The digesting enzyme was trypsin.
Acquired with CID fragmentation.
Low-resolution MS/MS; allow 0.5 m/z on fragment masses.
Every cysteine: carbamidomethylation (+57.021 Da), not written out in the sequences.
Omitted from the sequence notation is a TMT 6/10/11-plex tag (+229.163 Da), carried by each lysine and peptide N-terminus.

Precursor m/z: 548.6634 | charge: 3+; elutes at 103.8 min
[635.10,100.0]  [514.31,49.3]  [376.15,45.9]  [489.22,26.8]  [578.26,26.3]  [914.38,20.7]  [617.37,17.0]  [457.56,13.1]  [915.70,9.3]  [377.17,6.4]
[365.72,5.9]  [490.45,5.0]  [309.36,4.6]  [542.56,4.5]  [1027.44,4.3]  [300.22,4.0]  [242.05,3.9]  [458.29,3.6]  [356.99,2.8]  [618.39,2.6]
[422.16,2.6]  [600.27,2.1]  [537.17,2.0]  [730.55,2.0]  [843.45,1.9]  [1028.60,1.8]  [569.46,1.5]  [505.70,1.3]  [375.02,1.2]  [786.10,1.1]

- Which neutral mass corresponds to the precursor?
  In daltons, 1642.968, from (m/z − 1.00728) × 3.

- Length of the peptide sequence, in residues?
  11 amino acid residues.

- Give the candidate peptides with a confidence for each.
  {"VVDNEGALQLK": "high"}

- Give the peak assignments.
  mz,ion
309.36,y3^2+
365.72,y4^2+
376.15,y1
377.17,y1 isotope
422.16,b6^2+
457.56,b7^2+
489.22,y2
514.31,b8^2+
578.26,b9^2+
617.37,y3
618.39,y3 isotope
635.10,b10^2+
730.55,y4
843.45,b6
914.38,b7
1027.44,b8
1028.60,b8 isotope

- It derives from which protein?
  WD repeat-containing protein 13 (Wdr13, Q91V09, Mus musculus), residues 386 to 396.